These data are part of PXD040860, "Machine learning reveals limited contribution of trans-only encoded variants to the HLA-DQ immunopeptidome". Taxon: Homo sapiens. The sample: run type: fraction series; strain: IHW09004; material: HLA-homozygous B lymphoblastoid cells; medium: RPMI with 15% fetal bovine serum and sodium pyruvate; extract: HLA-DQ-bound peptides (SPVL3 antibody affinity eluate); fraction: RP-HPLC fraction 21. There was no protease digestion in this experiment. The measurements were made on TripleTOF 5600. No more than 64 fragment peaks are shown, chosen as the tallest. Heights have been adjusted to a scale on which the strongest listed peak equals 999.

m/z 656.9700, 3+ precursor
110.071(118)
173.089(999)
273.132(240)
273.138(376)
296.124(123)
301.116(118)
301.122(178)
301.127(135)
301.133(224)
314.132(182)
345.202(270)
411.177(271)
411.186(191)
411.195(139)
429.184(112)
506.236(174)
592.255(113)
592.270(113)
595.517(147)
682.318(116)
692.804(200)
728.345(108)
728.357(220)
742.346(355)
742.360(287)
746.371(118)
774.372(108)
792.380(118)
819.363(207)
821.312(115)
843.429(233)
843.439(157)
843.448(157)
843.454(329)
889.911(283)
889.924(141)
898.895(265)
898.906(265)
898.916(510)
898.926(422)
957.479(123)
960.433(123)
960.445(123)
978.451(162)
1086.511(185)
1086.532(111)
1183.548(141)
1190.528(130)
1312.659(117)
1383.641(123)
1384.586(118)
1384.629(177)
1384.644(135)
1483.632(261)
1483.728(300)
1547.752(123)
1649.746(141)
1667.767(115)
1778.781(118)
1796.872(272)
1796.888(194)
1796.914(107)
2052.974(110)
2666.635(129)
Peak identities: 173.089: y2, 301.127: b2, 429.184: b3, 592.255: b4, 792.380: b6, 978.451: b7, 1190.528: b9, 1384.586: b11, 692.804: b11²⁺, 742.346: b12²⁺, 1667.767: b14, 898.906: b15²⁺, 411.177: b3-H2O, 774.372: b6-H2O, 960.433: b7-H2O, 1649.746: b14-H2O, 1778.781: b15-H2O, 889.911: b15-H2O²⁺, 273.132: a2, 411.186: int. PSEP, 506.236: int. PDHGV, 110.071: imm. H
Interpretation: HYQYLSWPDHGVPSEPG
Conf.: 0.99
Modifications: none; Molecular formula: C91H121N23O27; Monoisotopic mass: 1967.8802 Da; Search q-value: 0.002; Source protein: Tyrosine-protein phosphatase non-receptor type 6 (PTPN6, P29350); Residues: 411-427; Observed mass: 1967.888 Da; Order taken from the database: H1-Y2, L5-S6, P8-D9, H10-G11, P13-S14, P16-G17